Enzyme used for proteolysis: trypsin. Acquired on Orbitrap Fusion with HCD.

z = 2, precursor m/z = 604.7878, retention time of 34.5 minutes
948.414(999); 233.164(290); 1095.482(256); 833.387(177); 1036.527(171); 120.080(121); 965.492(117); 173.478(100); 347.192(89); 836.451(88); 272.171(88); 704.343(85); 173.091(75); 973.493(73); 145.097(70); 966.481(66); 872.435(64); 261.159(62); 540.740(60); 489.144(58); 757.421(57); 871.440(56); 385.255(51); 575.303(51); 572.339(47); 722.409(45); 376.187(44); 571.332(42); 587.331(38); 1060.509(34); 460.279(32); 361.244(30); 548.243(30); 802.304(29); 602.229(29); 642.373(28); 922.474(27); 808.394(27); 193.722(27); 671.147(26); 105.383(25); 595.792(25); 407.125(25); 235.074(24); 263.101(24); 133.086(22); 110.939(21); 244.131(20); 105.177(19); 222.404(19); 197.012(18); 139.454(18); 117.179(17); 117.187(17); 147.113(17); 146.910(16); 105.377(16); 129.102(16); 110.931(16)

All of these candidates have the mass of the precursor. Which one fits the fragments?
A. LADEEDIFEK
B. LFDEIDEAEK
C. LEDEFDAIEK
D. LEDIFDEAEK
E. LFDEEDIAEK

(E)

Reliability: confident, 99%
Identified fragments:
  120.080 Imm-F
  129.102 y1-H2O
  147.113 y1
  233.164 a2
  261.159 b2
  263.101 internal FD
  347.192 y3
  376.187 b3
  460.279 y4
  489.144 internal DEED
  548.243 y9²⁺
  575.303 y5
  704.343 y6
  833.387 y7
  948.414 y8
  1095.482 y9
Likely co-fragmented peptide: TAAENDFVTLK [z=2] - b2 173.091, b3 244.131, y3 361.244, y6 722.409, y7 836.451, y8 965.492, y9 1036.527